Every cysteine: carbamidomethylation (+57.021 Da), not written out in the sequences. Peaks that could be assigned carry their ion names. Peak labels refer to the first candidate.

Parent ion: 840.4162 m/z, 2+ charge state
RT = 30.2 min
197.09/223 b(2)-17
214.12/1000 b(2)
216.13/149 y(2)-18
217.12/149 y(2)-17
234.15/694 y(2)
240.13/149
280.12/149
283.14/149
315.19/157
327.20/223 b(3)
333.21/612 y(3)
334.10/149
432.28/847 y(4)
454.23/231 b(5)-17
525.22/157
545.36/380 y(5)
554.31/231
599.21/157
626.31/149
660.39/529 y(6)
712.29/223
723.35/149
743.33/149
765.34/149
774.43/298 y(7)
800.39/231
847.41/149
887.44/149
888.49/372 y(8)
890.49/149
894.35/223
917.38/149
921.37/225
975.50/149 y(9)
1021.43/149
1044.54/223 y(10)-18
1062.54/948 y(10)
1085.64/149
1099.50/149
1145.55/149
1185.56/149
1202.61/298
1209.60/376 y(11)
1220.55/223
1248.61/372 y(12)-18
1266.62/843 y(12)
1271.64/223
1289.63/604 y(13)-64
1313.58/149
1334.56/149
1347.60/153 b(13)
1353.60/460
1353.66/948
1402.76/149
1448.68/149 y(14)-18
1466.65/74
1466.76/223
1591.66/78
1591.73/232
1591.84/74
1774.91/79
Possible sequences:
  VNLSGM[Oxidation]SSNNDLVVSK, 99%
Modifications: oxidation on M6
Mass error: -1.0 ppm
Backbone bonds with an ion: 13 of 15
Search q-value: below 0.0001
Order not fixed by the main ion series: V1-N2, S15-K16

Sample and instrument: In terms of species, the sample is from Cyprinus carpio. Recorded for this sample: material: skin mucus; treatment: Ichthyophthirius multifiliis exposure by cohabitation; time: 9 days post-exposure; group: exposed 9 days. Proteolysis was carried out with trypsin. Recorded on TripleTOF 5600.